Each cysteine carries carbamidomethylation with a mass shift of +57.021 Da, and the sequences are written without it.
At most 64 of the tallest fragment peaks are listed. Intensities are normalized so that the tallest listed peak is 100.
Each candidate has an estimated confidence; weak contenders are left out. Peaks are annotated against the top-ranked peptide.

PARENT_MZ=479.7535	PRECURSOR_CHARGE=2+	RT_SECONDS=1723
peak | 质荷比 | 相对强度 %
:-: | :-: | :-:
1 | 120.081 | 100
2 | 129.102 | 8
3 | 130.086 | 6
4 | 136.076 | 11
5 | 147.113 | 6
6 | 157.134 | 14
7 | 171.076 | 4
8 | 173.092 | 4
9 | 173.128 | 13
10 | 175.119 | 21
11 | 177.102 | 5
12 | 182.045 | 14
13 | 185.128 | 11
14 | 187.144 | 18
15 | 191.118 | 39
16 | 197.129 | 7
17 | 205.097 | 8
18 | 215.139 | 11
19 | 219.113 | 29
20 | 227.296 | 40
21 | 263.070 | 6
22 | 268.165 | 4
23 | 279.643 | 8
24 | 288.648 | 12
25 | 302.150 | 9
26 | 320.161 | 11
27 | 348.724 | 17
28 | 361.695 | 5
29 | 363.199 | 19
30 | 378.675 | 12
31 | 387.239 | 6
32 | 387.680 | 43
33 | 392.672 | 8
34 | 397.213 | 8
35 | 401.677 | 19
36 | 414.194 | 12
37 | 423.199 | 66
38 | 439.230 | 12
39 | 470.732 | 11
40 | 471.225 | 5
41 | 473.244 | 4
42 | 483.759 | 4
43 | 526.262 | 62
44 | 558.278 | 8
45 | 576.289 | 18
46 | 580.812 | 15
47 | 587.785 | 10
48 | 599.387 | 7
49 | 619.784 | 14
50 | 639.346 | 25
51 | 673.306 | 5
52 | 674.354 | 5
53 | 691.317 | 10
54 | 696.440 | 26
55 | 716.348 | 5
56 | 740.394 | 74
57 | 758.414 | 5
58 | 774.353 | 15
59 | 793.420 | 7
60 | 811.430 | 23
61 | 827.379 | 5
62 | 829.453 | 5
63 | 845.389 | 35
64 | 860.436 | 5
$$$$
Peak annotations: [(175.119, "y1 +R"), (363.199, "y3 +ST"), (526.262, "y4 +Y"), (639.346, "y5 +L"), (740.394, "y6 +T"), (811.430, "y7 +A"), (219.113, "b2 +FA"), (320.161, "b3 +T"), (361.695, "y6-H2O++"), (793.420, "y7-H2O"), (397.213, "y7-H2O++"), (302.150, "b3-H2O"), (191.118, "a2"), (173.092, "internal-AT"), (187.144, "internal-TL-CO"), (197.129, "internal-TL-H2O"), (215.139, "internal-TL"), (120.081, "imm(F)"), (136.076, "imm(Y)")]
Suggested sequence: FATLYSTR (prob. 99%)
Monoisotopic mass: 957.4920 Da; Precursor mass error: +0.5 ppm; Matched intensity: 46%; Bond coverage: 6 of 7; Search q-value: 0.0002; Source protein: Endonuclease domain-containing 1 protein (ENDOD1, O94919); Location: 65-72; Neutral mass: 957.492 Da; Residues the ladder does not order: S6-T7

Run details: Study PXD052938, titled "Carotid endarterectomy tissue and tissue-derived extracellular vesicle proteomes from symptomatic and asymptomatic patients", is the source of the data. Sample: Homo sapiens. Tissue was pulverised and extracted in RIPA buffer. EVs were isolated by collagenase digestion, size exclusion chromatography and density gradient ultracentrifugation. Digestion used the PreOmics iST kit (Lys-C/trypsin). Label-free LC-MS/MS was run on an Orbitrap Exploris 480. Enzyme used for proteolysis: trypsin. Fragmentation: HCD; instrument: Orbitrap Exploris 480.